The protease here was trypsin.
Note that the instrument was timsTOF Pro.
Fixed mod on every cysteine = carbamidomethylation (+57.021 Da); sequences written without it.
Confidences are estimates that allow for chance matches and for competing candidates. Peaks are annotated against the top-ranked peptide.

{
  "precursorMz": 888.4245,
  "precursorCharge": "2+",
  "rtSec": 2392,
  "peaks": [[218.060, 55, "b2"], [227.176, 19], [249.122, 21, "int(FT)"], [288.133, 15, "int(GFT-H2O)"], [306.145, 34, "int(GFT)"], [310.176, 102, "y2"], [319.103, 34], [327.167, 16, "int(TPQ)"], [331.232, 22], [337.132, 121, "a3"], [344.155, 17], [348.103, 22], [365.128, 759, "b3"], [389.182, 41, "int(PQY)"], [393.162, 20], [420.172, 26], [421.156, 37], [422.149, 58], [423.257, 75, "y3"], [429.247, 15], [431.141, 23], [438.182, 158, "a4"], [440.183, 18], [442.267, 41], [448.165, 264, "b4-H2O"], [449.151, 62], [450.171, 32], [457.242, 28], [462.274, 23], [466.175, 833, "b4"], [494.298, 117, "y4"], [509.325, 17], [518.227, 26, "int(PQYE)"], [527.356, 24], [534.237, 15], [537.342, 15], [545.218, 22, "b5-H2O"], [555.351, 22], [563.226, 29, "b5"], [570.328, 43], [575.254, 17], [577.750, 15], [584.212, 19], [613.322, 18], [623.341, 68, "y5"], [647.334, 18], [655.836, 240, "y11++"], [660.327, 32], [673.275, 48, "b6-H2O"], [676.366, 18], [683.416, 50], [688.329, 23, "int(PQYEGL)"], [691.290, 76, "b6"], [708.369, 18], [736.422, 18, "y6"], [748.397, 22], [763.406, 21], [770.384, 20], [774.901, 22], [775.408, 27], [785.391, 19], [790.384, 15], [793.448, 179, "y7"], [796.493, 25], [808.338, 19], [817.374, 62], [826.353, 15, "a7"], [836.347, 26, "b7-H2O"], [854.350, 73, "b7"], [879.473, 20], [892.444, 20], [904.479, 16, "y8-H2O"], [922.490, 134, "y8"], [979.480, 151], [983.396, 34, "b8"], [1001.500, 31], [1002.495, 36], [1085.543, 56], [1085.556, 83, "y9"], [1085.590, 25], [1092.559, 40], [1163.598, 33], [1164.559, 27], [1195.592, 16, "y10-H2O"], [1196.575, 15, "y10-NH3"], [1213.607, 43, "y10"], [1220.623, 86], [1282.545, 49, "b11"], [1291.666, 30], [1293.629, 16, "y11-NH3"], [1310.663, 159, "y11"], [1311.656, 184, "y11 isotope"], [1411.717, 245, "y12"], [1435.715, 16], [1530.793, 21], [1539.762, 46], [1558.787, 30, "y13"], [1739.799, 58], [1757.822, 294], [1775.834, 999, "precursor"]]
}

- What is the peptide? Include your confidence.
  CGFTPQYEGLEALYK, probability 99%
Apparently also in the isolation window: IILSGAGAISESDVMLAK (2+, m/z 887.99): 227.176 -> b2; 331.232 -> y3; 462.274 -> y4; 555.351 -> b6; 763.406 -> y7; 796.493 -> b9; 892.444 -> y8; 979.480 -> y9; 1092.559 -> y10; 1163.598 -> y11; 1220.623 -> y12; 1291.666 -> y13; 1435.715 -> y15